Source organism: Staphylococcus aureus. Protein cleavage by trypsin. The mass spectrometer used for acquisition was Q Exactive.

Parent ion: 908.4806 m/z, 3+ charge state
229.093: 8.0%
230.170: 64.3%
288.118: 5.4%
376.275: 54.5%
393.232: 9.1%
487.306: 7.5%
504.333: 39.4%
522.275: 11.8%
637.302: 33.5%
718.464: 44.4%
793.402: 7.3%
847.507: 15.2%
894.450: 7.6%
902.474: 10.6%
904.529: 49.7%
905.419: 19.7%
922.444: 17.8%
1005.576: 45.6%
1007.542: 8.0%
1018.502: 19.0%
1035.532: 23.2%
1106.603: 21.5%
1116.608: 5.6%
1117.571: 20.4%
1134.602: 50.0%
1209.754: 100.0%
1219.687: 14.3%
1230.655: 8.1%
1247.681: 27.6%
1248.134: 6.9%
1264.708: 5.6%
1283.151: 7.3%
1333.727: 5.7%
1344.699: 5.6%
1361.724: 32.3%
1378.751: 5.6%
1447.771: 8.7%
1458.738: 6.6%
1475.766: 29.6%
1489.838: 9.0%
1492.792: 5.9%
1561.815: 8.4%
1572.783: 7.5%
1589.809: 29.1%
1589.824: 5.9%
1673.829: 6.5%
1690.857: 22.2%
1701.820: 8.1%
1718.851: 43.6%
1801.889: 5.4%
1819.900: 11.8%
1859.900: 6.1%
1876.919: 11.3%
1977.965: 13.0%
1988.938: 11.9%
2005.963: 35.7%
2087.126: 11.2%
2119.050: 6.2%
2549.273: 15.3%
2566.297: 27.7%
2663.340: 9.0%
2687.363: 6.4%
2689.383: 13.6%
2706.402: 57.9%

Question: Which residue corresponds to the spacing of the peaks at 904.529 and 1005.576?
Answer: Gap: 101.047 | Match: threonine (T) | Residue mass: 101.048

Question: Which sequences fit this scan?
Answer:
- [TMT6plex]-YEDREIVINNNETGEITQK[TMT6plex]	0.99

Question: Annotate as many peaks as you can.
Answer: 376.275 y1+; 504.333 y2+; 718.464 y4+; 847.507 y5+; 904.529 y6+; 1005.576 y7+; 1589.824 y12+; 2087.126 y16+; 393.232 b1+; 522.275 b2+; 637.302 b3+; 793.402 b4+; 922.444 b5+; 1035.532 b6+; 1134.602 b7+; 1247.681 b8+; 1361.724 b9+; 1475.766 b10+; 1589.809 b11+; 1718.851 b12+; 1819.900 b13+; 1876.919 b14+; 2005.963 b15+; 2119.050 b16+; 487.306 y2-NH3+; 905.419 b5-NH3+; 1018.502 b6-NH3+; 1117.571 b7-NH3+; 1230.655 b8-NH3+; 1344.699 b9-NH3+; 1458.738 b10-NH3+; 1572.783 b11-NH3+; 1701.820 b12-NH3+; 1801.889 b13-H2O+; 1859.900 b14-NH3+; 1988.938 b15-NH3+; 894.450 a5+; 1106.603 a7+; 1219.687 a8+; 1333.727 a9+; 1447.771 a10+; 1561.815 a11+; 1690.857 a12+; 1977.965 a15+; 902.474 p-H2O+++; 229.093 NN internal; 288.118 ETG internal; 230.170 whole tag

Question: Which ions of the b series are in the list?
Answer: b1, b2, b3, b4, b5, b6, b7, b8, b9, b10, b11, b12, b13, b14, b15 and b16.